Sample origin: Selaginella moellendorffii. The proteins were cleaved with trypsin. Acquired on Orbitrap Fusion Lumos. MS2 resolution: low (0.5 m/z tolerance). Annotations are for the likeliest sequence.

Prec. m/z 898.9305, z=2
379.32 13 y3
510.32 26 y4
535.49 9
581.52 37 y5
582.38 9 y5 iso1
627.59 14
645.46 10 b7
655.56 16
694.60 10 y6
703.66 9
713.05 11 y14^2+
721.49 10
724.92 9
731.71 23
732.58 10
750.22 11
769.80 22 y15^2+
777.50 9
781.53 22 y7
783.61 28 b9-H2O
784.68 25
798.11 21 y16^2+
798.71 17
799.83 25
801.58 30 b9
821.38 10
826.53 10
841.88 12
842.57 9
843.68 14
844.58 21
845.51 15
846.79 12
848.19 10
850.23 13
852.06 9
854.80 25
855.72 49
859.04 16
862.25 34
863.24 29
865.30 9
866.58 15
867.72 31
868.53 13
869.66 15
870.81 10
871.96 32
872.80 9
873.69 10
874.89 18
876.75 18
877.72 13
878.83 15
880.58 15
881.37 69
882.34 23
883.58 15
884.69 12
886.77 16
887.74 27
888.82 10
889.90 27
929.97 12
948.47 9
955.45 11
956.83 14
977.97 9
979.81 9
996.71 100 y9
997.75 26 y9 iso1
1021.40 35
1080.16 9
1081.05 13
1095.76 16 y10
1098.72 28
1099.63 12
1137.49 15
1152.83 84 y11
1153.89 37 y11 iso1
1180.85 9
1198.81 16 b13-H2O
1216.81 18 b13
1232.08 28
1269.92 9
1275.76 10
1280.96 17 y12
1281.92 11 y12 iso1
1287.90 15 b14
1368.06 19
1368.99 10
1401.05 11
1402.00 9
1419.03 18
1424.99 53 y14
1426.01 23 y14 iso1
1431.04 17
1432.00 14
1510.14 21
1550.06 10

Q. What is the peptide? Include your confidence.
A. DSGIGSQGVTNSIAMMTK [firm]

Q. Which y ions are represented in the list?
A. y3, y4, y5, y6, y7, y9, y10, y11, y12, y14, y15 and y16.